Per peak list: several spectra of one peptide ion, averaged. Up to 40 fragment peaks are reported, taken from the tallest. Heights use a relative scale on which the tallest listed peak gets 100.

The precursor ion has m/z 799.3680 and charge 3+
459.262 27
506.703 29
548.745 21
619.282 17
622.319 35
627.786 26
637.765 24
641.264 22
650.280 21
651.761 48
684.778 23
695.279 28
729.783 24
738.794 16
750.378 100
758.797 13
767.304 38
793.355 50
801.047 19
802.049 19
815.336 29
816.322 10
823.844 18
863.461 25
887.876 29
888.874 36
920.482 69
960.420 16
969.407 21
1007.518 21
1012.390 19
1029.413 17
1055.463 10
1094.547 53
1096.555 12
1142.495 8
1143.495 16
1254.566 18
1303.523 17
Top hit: QTASHNSSESLC(+57.02)SSGIQYGLNR
Probability: 0.90
Alternatives: n/a
Chemical formula: C96H154N32O38S | Monoisotopic mass: 2395.0822 Da | Intensity explained: 75% | Bond coverage: 9 of 21
Annotated peaks: 459.262: y4 | 506.703: b10-NH3(2+) | 619.282: y11-NH3(2+) | 622.319: y5 | 627.786: y11(2+) | 651.761: b12(2+) | 695.279: b13(2+) | 729.783: b14-H2O(2+) | 738.794: b14(2+) | 750.378: y6 | 758.797: b15-NH3(2+) | 767.304: b15(2+) | 793.355: parent-H2O(3+) | 815.336: b16-NH3(2+) | 823.844: b16(2+) | 863.461: y7 | 887.876: b17(2+) | 920.482: y8 | 969.407: b18(2+) | 1007.518: y9 | 1012.390: b10-NH3 | 1029.413: b10 | 1094.547: y10 | 1142.495: b11 | 1254.566: y11

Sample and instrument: Sample from Zea mays. Peptides were fragmented with CID.